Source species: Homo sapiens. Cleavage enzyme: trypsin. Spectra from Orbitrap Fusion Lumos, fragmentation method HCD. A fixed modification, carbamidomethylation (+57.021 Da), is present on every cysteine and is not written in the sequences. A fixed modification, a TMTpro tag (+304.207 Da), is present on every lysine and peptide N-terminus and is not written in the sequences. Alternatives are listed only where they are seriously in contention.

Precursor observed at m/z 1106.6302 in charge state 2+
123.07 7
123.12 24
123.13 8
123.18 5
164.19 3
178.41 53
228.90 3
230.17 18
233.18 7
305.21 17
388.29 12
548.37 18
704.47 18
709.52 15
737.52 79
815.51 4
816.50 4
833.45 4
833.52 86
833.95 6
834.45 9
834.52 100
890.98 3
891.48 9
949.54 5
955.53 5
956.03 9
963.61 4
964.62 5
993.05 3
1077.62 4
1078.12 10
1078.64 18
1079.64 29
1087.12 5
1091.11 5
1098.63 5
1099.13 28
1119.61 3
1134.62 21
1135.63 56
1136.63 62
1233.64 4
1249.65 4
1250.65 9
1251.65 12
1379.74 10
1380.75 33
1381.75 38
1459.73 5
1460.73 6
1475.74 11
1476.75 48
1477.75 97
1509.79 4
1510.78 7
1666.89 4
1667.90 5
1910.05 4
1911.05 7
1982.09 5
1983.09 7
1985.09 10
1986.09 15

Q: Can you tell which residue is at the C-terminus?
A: Lysine (K).

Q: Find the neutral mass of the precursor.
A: 2211.246 Da, obtained as 2 × (m/z − 1.00728).

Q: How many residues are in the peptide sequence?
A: Peptide length = 10 residues.

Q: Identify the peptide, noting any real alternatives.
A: KPEDWDERPK (confidence 99%)

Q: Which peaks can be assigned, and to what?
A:
- 833.52: y4+
- 737.52: b1+
- 1134.62: y6+
- 1078.64: b4+
- 548.37: y2+
- 704.47: y3+
- 305.21: tag ion
- 709.52: a1+
- 1475.74: y9+
- 1379.74: b6+
- 964.62: b3+ iso1
- 816.50: y4-NH3+
- 963.61: b3+
- 815.51: y4-H2O+
- 1249.65: y7+

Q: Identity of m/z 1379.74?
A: Peak m/z 1379.74 -> b6+: the first 6 residues (KPEDWD), charge 1+.